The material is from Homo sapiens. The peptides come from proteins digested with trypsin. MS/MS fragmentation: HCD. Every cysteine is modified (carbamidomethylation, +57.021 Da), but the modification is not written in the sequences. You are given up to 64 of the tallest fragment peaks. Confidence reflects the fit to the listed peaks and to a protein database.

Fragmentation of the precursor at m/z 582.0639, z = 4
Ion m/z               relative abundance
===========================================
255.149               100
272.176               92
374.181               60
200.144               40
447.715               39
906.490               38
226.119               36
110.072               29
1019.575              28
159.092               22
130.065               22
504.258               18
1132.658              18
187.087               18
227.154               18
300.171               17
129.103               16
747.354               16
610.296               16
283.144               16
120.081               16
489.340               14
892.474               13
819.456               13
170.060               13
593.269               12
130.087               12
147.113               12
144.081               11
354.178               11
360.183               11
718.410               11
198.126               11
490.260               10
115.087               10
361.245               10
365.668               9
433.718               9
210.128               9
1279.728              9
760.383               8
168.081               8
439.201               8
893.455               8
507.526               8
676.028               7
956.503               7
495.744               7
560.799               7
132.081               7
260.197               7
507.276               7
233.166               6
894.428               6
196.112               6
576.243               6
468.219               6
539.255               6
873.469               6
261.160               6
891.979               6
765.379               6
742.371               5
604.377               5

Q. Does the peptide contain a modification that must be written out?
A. No, nothing to report.

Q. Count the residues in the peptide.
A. Its length is 20 residues.

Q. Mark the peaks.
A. {"147.113": "y1 +K", "260.197": "y2 +I", "361.245": "y3 +T", "489.340": "y4 +K", "718.410": "y6 +ND", "819.456": "y7 +T", "906.490": "y8 +S", "1019.575": "y9 +L", "1132.658": "y10 +L", "1279.728": "y11 +F", "676.028": "y18+++", "300.171": "b2 +WL", "129.103": "y1-H2O", "130.087": "y1-NH3", "891.979": "y16-H2O++", "892.474": "y16-NH3++", "956.503": "y17-NH3++", "507.276": "b4-H2O", "272.176": "a2", "354.178": "internal PQQ", "468.219": "internal PQQN", "539.255": "internal PQQNA", "610.296": "internal PQQNAA", "110.072": "immonium H", "120.081": "immonium F", "159.092": "immonium W"}

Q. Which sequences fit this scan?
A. WLPQQNAAHFLLSTNDKTIK (confidence 99%)

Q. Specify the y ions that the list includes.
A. y1, y2, y3, y4, y6, y7, y8, y9, y10, y11 and y18.

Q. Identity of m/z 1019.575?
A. m/z 1019.575: y9, the last 9 residues (LSTNDKTIK), charge 1+.

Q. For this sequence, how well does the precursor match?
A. Taking 582.0642 as the calculated m/z, the error equals -0.5 ppm.

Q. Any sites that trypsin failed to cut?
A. 1 skipped, after K17.